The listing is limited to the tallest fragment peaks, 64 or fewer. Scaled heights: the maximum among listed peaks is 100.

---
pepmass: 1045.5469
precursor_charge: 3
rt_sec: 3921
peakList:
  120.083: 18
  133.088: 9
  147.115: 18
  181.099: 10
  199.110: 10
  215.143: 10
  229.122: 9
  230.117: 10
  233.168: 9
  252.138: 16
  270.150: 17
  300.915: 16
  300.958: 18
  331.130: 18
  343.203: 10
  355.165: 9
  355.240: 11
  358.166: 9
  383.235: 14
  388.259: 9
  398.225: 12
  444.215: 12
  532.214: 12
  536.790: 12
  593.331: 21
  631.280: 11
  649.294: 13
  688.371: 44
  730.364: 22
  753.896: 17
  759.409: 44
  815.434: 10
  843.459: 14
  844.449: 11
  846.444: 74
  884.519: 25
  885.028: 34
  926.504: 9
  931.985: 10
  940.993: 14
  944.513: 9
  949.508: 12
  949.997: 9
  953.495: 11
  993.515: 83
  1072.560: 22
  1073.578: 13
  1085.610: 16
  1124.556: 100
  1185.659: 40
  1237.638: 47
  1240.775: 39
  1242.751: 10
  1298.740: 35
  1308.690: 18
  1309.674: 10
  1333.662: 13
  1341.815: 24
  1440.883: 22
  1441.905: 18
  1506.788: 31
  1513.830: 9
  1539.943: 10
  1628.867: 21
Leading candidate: FIHFGQLTQLITNDPTAIMFSAGNEQLK
P(correct): 90%
Other possibilities: nothing close
Monoisotopic mass: 3133.5907 Da | Bond coverage: 18 of 27 | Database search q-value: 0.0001 | Protein match: 5-amino-6-ribitylamino-2,4(1H, 3H)-pyrimidinedione 5'-phosphate phosphatase (Promiscuous) (ribZC, A0A1D2KYN2) | Location: 134-161 | Neutral mass: 3133.619 Da
Peak labels: 120.083 -> immonium F, 147.115 -> y1+, 181.099 -> int(PT-H2O), 199.110 -> int(PT), 215.143 -> int(LT), 230.117 -> int(TQ), 233.168 -> a2+, 252.138 -> int(PTA-H2O), 270.150 -> int(PTA), 331.130 -> int(TND), 343.203 -> int(QLT), 355.240 -> int(QLI), 383.235 -> int(PTAI), 388.259 -> y3+, 398.225 -> b3+, 444.215 -> int(ITND), 536.790 -> b9++, 593.331 -> b10++, 688.371 -> y6+, 753.896 -> y14++, 759.409 -> y7+, 843.459 -> b7+, 846.444 -> y8+, 926.504 -> b8-H2O+, 940.993 -> b17-NH3++, 944.513 -> b8+, 949.508 -> b17++, 993.515 -> y9+, 1072.560 -> b9+, 1124.556 -> y10+, 1185.659 -> b10+, 1237.638 -> y11+, 1298.740 -> b11+, 1308.690 -> y12+, 1309.674 -> b24++, 1506.788 -> y14+, 1513.830 -> b13+, 1628.867 -> b14+
Probable second peptide in the scan: FEDGTVVTPALLIETGVISK/2 at m/z 1045.09, with 649.294 -> b6+, 1240.775 -> y12+, 1341.815 -> y13+, 1440.883 -> y14+

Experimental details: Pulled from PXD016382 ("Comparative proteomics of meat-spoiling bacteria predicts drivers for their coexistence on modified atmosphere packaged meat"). Experimental condition: material: bacterial cells; medium: meat simulation medium; time: exponential growth phase. Proteolysis: trypsin. Instrument: Q Exactive HF-X, HCD.